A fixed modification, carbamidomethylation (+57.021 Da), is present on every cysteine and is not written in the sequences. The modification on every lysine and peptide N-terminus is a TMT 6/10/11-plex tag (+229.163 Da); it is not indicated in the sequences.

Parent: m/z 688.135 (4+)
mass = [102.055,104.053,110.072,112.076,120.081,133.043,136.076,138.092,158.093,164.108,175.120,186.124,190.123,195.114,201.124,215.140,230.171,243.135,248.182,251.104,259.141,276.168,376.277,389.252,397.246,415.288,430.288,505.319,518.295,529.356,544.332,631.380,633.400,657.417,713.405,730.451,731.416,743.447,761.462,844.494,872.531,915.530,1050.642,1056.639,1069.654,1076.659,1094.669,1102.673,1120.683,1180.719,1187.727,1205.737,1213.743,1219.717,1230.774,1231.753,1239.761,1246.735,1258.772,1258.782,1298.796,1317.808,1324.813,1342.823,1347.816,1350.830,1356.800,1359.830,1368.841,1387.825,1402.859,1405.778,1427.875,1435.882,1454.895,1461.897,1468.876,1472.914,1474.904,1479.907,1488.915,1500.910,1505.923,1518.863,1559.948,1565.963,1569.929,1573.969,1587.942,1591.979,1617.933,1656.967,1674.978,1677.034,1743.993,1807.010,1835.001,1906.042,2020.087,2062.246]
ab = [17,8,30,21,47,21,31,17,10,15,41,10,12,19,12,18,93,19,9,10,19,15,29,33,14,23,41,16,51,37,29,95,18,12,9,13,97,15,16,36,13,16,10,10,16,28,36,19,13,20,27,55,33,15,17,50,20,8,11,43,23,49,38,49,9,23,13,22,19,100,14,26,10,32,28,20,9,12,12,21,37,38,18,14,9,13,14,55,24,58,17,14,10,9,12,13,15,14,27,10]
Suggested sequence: SLVSDIGKELSSCANVLELTR
ID confidence: 99%
Not ruled out: none in contention
Chemical formula: C112[13C]8H207N29[15N]2O39S
Monoisotopic mass: 2748.5097 Da
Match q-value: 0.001
Source protein: Pseudouridylate synthase TRUB1 (TRUB1, Q8WWH5)
Residues: 257-277
Organism: Homo sapiens
Neutral mass: 2748.511 Da
Residues the ladder does not order: S1-L2, S4-D5, G7-K8
Annotation: 102.055 (immonium E) | 133.043 (immonium C(cam)) | 158.093 (y1-NH3) | 175.120 (y1) | 186.124 (y3-H2O 2+) | 230.171 (intact tag) | 259.141 (y2-NH3) | 276.168 (y2) | 389.252 (y3) | 430.288 (b2) | 518.295 (y4) | 529.356 (b3) | 544.332 (internal-GKE) | 631.380 (y5) | 657.417 (internal-IGKE) | 713.405 (b5-H2O) | 730.451 (y6) | 731.416 (b5) | 844.494 (b6) | 915.530 (y8) | 1258.772 (b8) | 1359.830 (a9) | 1387.825 (b9) | 1472.914 (a10) | 1500.910 (b10) | 1559.948 (a11) | 1569.929 (b11-H2O) | 1587.942 (b11) | 1656.967 (b12-H2O) | 1674.978 (b12) | 1807.010 (a13) | 1835.001 (b13) | 1906.042 (b14) | 2020.087 (b15)

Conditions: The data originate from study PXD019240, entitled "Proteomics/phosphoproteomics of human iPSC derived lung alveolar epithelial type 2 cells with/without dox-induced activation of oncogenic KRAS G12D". Source species: Homo sapiens. Recorded for this sample: strain: iPSC line with NKX2-1 GFP and SFTPC tdTomato reporters; material: iPSC-derived alveolar epithelial type 2 cells; genotype: doxycycline-inducible KRAS G12D in AAVS1; extract: whole proteome; tmt mix: doxycycline vs vehicle. The protein sample was treated with trypsin for digestion. Measurements were performed with Q Exactive HF-X as the instrument. Note that fragments of known charge are reported as if singly charged.